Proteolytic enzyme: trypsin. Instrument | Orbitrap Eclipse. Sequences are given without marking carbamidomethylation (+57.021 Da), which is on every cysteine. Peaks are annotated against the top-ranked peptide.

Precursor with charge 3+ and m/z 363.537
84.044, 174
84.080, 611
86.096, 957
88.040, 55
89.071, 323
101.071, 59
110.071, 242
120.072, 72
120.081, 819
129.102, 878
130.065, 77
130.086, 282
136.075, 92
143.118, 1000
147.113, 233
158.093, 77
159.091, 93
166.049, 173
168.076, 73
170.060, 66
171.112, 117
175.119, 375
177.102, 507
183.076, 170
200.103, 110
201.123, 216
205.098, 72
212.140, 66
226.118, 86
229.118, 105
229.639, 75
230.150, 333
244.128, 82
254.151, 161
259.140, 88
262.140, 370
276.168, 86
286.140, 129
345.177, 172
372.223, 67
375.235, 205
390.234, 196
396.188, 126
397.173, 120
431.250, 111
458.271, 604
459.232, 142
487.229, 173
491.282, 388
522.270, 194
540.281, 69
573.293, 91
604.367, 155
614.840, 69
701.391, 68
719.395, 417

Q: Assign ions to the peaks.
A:
mz,ion
147.113,y1 +K
262.140,y2 +D
390.234,y3 +K
491.282,y4 +T
604.367,y5 +L
719.395,y6 +D
200.103,b2 +AQ
129.102,y1-H2O
130.086,y1-NH3
244.128,y2-H2O
372.223,y3-H2O
183.076,b2-NH3
286.140,internal GID
345.177,internal TKD
84.044,immonium Q-NH3
84.080,immonium K-NH3
86.096,immonium L/I
88.040,immonium D
101.071,immonium Q

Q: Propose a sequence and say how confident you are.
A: AQGIDLTKDK
Confidence: very high